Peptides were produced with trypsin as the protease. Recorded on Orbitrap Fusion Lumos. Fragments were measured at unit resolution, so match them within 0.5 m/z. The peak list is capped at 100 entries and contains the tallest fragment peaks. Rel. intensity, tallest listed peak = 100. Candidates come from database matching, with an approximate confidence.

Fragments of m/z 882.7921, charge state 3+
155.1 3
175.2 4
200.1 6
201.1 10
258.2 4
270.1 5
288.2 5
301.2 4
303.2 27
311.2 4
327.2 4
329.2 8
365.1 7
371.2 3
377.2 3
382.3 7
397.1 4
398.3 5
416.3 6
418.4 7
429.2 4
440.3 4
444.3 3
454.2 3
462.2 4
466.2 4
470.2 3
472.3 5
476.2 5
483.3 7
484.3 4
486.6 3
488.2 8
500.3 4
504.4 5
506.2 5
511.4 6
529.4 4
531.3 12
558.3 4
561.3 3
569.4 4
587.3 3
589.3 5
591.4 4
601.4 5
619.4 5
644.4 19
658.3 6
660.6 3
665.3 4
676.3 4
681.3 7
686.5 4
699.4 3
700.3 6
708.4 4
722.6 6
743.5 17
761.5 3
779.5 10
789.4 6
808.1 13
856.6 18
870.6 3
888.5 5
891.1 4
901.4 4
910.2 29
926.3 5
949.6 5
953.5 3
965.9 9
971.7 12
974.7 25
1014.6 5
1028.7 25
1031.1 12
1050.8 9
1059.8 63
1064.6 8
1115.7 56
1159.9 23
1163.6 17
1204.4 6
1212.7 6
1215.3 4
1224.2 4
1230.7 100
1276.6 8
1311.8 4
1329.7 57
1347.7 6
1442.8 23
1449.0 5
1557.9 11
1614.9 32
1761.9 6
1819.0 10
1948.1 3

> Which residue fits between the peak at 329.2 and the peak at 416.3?
A gap of 87.1 fits serine (S), residue mass 87.0.

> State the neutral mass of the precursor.
2645.354 Da, which is the difference m/z − 1.00728 multiplied by 3.

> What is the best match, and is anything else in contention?
1. GAAESIGLEGFGDLVDSGDIVILDKR | high

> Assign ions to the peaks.
y1 = 175.2; b3 = 200.1; a4 = 301.2; y2 = 303.2; b4-H2O = 311.2; b4 = 329.2; b5-H2O = 398.3; b5 = 416.3; y3 = 418.4; b6 = 529.4; y4 = 531.3; y5 = 644.4; b8-H2O = 681.3; b8 = 699.4; y6 = 743.5; y14++ = 779.5; y15++ = 808.1; y7 = 856.6; y17++ = 910.2; y8-H2O = 953.5; y18-H2O++ or y18-NH3++ = 965.9; y8 = 971.7; y18++ = 974.7; b11-H2O = 1014.6; y9 = 1028.7; y19++ = 1031.1; y20-H2O++ = 1050.8; y20++ = 1059.8; y10 = 1115.7; y22++ = 1159.9; b24-H2O++ = 1163.6; y11-H2O = 1212.7; y23++ = 1224.2; y11 = 1230.7; y12-H2O = 1311.8; y12 = 1329.7; y13 = 1442.8; y14 = 1557.9; y15 = 1614.9; y16 = 1761.9; y17 = 1819.0; y18 = 1948.1

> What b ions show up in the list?
b3, b4, b5, b6 and b8.